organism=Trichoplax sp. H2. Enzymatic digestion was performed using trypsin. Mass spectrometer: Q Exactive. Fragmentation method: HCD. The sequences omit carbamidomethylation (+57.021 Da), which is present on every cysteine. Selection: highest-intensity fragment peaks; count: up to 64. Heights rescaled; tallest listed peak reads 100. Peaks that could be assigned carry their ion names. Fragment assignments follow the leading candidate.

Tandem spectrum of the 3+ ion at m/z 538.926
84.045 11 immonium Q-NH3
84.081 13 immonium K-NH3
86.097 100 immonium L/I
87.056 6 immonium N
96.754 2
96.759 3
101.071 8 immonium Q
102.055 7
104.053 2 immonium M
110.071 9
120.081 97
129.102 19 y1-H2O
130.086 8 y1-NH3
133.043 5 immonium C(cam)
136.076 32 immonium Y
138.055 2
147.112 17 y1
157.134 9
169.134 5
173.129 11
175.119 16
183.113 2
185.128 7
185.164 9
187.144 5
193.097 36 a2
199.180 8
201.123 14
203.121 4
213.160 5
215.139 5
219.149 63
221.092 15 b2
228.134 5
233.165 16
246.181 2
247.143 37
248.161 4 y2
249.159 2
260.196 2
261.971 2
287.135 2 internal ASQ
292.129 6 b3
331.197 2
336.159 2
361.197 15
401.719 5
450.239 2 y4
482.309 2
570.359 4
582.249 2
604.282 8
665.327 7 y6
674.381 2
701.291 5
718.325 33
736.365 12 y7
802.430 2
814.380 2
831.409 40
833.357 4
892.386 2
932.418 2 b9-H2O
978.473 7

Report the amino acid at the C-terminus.
Lysine (K)

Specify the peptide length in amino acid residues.
15 residues in total.

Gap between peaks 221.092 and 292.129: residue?
The distance between the peaks is 71.037, which fits the residue mass of alanine (A), 71.037.

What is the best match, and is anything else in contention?
GYALNCTVASQAMTK (0.99)

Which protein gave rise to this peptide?
T-complex protein 1 subunit alpha (TRIADDRAFT_63350, B3S2A0, Trichoplax adhaerens), residues 216 to 230.

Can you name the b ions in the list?
b2 and b3.

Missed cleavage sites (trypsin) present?
None present.

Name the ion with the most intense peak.
The ion at m/z 86.097 is immonium L/I, corresponding to the immonium ion of leucine or isoleucine.